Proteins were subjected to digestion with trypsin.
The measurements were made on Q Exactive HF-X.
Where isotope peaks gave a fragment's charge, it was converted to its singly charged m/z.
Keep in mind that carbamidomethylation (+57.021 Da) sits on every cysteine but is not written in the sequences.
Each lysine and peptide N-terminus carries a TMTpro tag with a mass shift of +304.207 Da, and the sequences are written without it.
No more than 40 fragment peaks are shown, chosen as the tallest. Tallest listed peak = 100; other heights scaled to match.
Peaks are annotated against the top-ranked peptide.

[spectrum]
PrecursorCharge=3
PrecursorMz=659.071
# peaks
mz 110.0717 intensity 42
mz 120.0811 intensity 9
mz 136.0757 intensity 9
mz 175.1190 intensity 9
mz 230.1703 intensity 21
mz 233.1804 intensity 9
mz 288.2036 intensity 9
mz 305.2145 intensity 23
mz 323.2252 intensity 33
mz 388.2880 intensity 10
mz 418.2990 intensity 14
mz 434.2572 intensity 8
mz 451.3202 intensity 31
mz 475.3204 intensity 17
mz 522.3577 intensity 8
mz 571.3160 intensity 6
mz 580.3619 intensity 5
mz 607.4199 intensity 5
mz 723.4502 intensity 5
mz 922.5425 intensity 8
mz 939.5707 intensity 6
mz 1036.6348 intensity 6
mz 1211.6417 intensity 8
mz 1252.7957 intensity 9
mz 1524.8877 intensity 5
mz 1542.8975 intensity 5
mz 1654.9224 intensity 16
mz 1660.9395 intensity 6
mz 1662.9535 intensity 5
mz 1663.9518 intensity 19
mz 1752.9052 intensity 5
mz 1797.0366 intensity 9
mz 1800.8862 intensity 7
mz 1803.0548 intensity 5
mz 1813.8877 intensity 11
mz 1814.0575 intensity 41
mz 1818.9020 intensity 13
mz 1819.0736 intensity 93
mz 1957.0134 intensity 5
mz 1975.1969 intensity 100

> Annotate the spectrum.
y1 +K (451.3202), y2 +E (580.3619), b1 +E (434.2572), b2 +H (571.3160), b5 +LVR (939.5707), b10 (1524.8877), b5-NH3 (922.5425), prec (1975.1969), imm H (110.0717), imm F (120.0811), intact tag (305.2145)

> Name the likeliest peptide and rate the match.
1. EHLVRPLFVEK (confidence 98%)